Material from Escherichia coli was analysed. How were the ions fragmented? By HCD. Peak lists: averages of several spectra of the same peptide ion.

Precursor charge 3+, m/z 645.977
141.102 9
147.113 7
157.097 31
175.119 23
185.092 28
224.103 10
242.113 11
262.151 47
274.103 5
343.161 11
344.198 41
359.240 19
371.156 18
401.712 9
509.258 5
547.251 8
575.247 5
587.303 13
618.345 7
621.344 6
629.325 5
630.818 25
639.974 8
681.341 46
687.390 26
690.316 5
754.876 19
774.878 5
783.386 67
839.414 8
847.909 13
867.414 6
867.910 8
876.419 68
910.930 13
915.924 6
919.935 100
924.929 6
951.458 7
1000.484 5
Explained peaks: 157.10 = a2+; 175.12 = y1+; 185.09 = b2+; 224.10 = b3-H2O+; 242.11 = b3+; 274.10 = int(SGE); 343.16 = a4+; 344.20 = y6++; 359.24 = y3+; 371.16 = b4+; 401.71 = y7++; 509.26 = y9++; 547.25 = a6+; 575.25 = b6+; 587.30 = y11++; 630.82 = y12++; 639.97 = precursor-H2O+++; 681.34 = y13++; 687.39 = y6+; 754.88 = y14++; 774.88 = y15-NH3++; 783.39 = y15++; 847.91 = y16++; 867.41 = y17-H2O++; 867.91 = y17-NH3++; 876.42 = y17++; 910.93 = y18-H2O++; 919.94 = y18++; 1000.48 = y9-NH3+
Match: PSGEGFTSGVTNN[Deamidated]GRDALR (0.99)
Organism: Escherichia coli
Residues the ladder does not order: G9-V10, T11-N12, G14-D16, A17-L18